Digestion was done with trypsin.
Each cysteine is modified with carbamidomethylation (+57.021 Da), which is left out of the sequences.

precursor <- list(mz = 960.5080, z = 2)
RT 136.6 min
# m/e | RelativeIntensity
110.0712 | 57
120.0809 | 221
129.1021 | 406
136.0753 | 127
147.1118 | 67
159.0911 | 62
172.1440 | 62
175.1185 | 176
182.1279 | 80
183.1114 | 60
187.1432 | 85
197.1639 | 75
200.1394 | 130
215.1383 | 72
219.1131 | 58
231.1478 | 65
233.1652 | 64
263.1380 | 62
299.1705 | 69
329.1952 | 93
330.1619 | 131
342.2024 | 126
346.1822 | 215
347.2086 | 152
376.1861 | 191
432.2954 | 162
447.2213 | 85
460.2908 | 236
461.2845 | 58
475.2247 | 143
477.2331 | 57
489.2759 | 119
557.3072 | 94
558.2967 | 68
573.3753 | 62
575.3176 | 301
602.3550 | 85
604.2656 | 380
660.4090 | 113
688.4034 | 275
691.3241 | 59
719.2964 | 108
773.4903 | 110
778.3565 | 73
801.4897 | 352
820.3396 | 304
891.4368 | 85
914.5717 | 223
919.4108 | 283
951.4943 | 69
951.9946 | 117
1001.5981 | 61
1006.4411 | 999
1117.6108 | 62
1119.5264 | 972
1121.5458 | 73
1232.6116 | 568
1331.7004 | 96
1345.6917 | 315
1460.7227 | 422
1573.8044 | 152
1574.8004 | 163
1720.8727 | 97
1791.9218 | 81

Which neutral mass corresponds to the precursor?
From (m/z − 1.00728) × 2 we get 1919.001 Da.

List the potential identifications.
KAFLDLLLSVTDEEGNR, 0.99

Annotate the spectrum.
120.08 = imm. F | 172.14 = a2 | 175.12 = y1 | 182.13 = b2-H2O | 183.11 = b2-NH3 | 200.14 = b2 | 219.11 = AF internal | 329.20 = b3-H2O | 342.20 = LDL internal | 346.18 = y3 | 347.21 = b3 | 376.19 = FLD internal | 432.30 = a4 | 447.22 = AFLD internal | 460.29 = b4 | 475.22 = y4 | 557.31 = b5-H2O | 558.30 = b5-NH3 | 575.32 = b5 | 604.27 = y5 | 660.41 = a6 | 688.40 = b6 | 719.30 = y6 | 773.49 = a7 | 801.49 = b7 | 820.34 = y7 | 914.57 = b8 | 919.41 = y8 | 951.49 = precursor-H2O²⁺ | 951.99 = precursor-NH3²⁺ | 1001.60 = b9 | 1006.44 = y9 | 1119.53 = y10 | 1232.61 = y11 | 1345.69 = y12 | 1460.72 = y13 | 1573.80 = y14 | 1574.80 = y14 iso1 | 1720.87 = y15 | 1791.92 = y16